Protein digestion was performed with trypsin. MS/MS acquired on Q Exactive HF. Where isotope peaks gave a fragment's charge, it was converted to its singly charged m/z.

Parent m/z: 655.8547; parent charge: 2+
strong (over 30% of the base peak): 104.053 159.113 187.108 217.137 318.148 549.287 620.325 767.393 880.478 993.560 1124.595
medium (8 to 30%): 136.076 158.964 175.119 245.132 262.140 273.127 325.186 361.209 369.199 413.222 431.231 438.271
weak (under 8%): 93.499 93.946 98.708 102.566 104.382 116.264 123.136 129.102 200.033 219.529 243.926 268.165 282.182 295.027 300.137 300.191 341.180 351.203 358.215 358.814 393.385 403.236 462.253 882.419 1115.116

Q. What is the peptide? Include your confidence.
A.
  SVMLLFASTVDK | 0.99

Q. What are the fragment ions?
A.
767.393 → y7
880.478 → y8
159.113 → a2
318.148 → b3
187.108 → b2
620.325 → y6
104.053 → M immonium
993.560 → y9
1124.595 → y10
549.287 → y5
217.137 → internal-ML-CO
245.132 → internal-ML
431.231 → b4
262.140 → y2
413.222 → b4-H2O
361.209 → y3
300.137 → b3-H2O
129.102 → y1-H2O
462.253 → y4
358.215 → internal-MLL
403.236 → a4

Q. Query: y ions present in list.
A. y2, y3, y4, y5, y6, y7, y8, y9 and y10.

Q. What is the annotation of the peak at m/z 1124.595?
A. That peak, m/z 1124.595, is y10: the last 10 residues (MLLFASTVDK), charge 1+.

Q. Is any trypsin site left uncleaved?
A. The peptide contains none.

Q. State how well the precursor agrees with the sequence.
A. The theoretical m/z is 655.8549, which gives an error of -0.2 ppm.